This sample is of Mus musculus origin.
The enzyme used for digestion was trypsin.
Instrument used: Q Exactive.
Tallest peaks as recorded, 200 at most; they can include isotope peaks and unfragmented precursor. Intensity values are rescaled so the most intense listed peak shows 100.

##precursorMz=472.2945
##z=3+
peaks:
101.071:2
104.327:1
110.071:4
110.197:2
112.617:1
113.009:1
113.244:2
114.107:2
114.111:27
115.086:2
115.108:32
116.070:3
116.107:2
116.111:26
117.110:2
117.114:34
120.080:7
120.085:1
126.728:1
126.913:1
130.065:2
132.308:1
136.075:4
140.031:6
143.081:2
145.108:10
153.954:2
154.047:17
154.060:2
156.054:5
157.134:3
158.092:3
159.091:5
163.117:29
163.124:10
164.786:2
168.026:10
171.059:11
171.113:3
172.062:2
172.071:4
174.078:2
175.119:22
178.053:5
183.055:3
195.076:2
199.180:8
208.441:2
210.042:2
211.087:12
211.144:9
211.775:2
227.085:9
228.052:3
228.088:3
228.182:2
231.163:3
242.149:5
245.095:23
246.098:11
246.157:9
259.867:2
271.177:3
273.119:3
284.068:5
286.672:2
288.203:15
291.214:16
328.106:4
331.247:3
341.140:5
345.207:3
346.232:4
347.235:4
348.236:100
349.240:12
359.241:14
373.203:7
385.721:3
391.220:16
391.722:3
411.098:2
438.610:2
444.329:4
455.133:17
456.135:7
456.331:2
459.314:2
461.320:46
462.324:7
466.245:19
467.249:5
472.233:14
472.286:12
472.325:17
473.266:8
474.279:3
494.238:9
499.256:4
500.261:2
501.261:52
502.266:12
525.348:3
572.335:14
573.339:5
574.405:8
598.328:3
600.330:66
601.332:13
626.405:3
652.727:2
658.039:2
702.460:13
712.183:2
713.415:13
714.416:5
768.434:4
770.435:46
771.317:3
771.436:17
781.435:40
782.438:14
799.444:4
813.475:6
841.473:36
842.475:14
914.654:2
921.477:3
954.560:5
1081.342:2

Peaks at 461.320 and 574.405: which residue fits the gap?
Here the gap is 113.085, a match for leucine or isoleucine (L/I) with its residue mass of 113.084.

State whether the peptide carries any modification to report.
Yes. Mods: an iTRAQ 4-plex tag on the N-terminus and an iTRAQ 4-plex tag on K11.

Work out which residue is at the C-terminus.
Lysine, symbol K.

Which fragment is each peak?
348.236: y2
600.330: b4
501.261: b3
461.320: y3
770.435: b6
841.473: b7
117.114: reporter ion
115.108: reporter ion
114.111: reporter ion
116.111: reporter ion
771.436: b6 13C
291.214: y1
842.475: b7 13C
572.335: a4
702.460: y6
713.415: b5
601.332: b4 13C
349.240: y2 13C
502.266: b3 13C
145.108: tag ion
574.405: y4
462.324: y3 13C
373.203: b2
813.475: a7
714.416: b5 13C
242.149: int. IGA
954.560: b8
573.339: a4 13C
171.113: int. IG
345.207: a2
231.163: y3++
117.110: reporter ion
101.071: imm(Q)
116.107: reporter ion
114.107: reporter ion

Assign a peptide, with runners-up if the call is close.
1. (+144.10)-PMQVIGALIGK(+144.10) [confident, 99%]

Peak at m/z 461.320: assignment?
m/z 461.320, ion y3, the last 3 residues (IGK), charge 1+.

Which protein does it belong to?
COP9 signalosome complex subunit 6 (Cops6, O88545), residues 62 to 72.

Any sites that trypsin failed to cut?
No site was missed.

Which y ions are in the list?
y1, y2, y3, y4 and y6.